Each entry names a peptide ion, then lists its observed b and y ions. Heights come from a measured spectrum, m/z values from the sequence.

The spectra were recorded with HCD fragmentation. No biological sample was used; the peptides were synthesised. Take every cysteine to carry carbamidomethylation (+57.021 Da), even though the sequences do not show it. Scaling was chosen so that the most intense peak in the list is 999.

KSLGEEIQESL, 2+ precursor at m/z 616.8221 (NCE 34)
132.102(999) <y1>|216.134(60) <b2>|219.134(959) <y2>|258.145(100) <b5²⁺>|322.666(20) <b6²⁺>|329.218(100) <b3>|348.177(40) <y3>|379.208(40) <b7²⁺>|386.240(50) <b4>|443.237(70) <b8²⁺>|
476.235(50) <y4>|507.759(60) <b9²⁺>|515.282(180) <b5>|644.325(519) <b6>|757.409(519) <b7>|885.468(310) <b8>|1014.510(260) <b9>|1101.542(90) <b10>

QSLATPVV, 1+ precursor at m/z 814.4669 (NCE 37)
216.098(889) <b2>|217.155(250) <y2>|314.207(999) <y3>|329.182(919) <b3>|400.219(240) <b4>|415.255(220) <y4>|501.267(70) <b5>

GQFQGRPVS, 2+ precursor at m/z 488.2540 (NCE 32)
106.050(30) <y1>|186.087(569) <b2>|205.118(20) <y2>|302.171(60) <y3>|322.180(10) <y6²⁺>|333.156(80) <b3>|386.198(10) <b7²⁺>|395.714(30) <y7²⁺>|458.272(40) <y4>|515.294(649) <y5>|
643.352(529) <y6>|674.337(80) <b6>|790.421(999) <y7>

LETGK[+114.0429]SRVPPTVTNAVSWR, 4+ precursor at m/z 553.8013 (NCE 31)
175.119(110) <y1>|243.134(280) <b2>|274.153(50) <y4²⁺>|296.163(50) <b7³⁺>|344.182(50) <b3>|361.198(100) <y2>|361.537(40) <b9³⁺>|417.217(40) <y7²⁺>|448.230(999) <y3>|493.275(60) <b8²⁺>|
541.801(60) <b9²⁺>|547.299(679) <y4>|555.969(20) <b15³⁺>|590.328(30) <b10²⁺>|614.328(40) <y11²⁺>|618.336(440) <y5>|640.852(400) <b11²⁺>|643.341(50) <b5>|690.386(260) <b12²⁺>|700.371(50) <y18³⁺>|
732.379(519) <y6>|740.910(140) <b13²⁺>|741.912(30) <y13²⁺>|797.931(90) <b14²⁺>|833.426(350) <y7>|886.474(50) <b7>|985.543(170) <b8>